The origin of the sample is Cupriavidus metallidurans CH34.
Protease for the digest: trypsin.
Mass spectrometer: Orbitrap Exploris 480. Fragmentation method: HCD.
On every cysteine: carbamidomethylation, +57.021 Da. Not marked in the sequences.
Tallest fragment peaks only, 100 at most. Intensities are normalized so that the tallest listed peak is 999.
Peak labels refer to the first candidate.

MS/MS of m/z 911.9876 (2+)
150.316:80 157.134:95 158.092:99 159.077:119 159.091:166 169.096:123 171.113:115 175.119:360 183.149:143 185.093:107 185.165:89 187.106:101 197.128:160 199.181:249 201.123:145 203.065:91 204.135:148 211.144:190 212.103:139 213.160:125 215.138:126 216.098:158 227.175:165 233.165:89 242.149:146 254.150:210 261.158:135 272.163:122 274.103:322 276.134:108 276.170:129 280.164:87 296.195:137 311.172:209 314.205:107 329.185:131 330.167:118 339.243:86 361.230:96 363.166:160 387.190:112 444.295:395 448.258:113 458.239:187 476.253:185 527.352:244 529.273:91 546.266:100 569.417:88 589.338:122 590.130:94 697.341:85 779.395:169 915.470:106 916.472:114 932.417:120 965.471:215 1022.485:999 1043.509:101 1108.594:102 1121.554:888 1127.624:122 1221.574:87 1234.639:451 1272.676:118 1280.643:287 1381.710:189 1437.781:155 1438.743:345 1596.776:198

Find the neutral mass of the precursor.
In daltons, 1821.961, from (m/z − 1.00728) × 2.

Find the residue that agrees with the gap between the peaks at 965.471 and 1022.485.
Gap 57.014: glycine (G), residue mass 57.021.

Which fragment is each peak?
175.119 = y1, 444.295 = y4, 779.395 = y7, 965.471 = y9, 1022.485 = y10, 1121.554 = y11, 1234.639 = y12, 1381.710 = y13, 1438.743 = y14, 1596.776 = y16, 227.175 = b2, 314.205 = b3, 589.338 = b6, 158.092 = y1-NH3, 296.195 = b3-H2O, 199.181 = a2, 159.077 = internal SA, 185.165 = internal IV-CO, 201.123 = internal LS, 213.160 = internal IV, 216.098 = internal SAG, 233.165 = internal FI-CO, 261.158 = internal FI, 276.134 = internal AGF, 363.166 = internal SAGF

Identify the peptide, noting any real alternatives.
{"LLSAGFIVGGEYGDGVLR": "99%"}

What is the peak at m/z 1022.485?
The ion y10 accounts for m/z 1022.485: the last 10 residues (GGEYGDGVLR), charge 1+.

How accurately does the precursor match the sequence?
Taking 911.9885 as the calculated m/z, the error equals -1.0 ppm.

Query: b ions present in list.
b2, b3 and b6.

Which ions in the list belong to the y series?
y1, y4, y7, y9, y10, y11, y12, y13, y14 and y16.